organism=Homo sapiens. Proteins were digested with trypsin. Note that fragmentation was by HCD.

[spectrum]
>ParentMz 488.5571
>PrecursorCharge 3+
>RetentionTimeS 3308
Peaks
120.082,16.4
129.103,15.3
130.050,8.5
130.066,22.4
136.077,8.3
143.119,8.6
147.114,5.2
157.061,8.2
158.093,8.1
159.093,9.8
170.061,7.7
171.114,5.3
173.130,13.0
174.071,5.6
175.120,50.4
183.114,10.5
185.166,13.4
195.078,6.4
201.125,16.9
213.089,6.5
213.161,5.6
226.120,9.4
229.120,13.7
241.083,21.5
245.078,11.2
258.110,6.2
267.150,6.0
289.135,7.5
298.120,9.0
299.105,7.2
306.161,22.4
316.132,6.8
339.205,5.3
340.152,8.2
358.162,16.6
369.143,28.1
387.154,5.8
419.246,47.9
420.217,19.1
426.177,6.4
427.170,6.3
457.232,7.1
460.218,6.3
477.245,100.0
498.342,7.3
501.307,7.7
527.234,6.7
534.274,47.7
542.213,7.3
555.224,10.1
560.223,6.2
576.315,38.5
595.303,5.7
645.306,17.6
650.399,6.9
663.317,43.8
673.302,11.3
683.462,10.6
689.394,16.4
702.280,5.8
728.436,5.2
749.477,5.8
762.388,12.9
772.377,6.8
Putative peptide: EEQWEVEDLMR
Est. probability: 0.99
Modifications: none | Formula: C62H94N16O23S | Calculated monoisotopic mass: 1462.6398 Da | Intensity explained: 41% | Bonds covered: 7 of 10 | Neutral mass: 1462.649 Da | Order taken from the database: E1-Q3, W4-E5
Interpreted peaks: [(175.120, "y1+"), (306.161, "y2+"), (419.246, "y3+"), (534.274, "y4+"), (663.317, "y5+"), (762.388, "y6+"), (387.154, "b3+"), (702.280, "b5+"), (158.093, "y1-NH3+"), (289.135, "y2-NH3+"), (645.306, "y5-H2O+"), (241.083, "b2-H2O+"), (369.143, "b3-H2O+"), (555.224, "b4-H2O+"), (340.152, "internal EVE-H2O"), (358.162, "internal EVE"), (457.232, "internal VEDL"), (159.093, "immonium W")]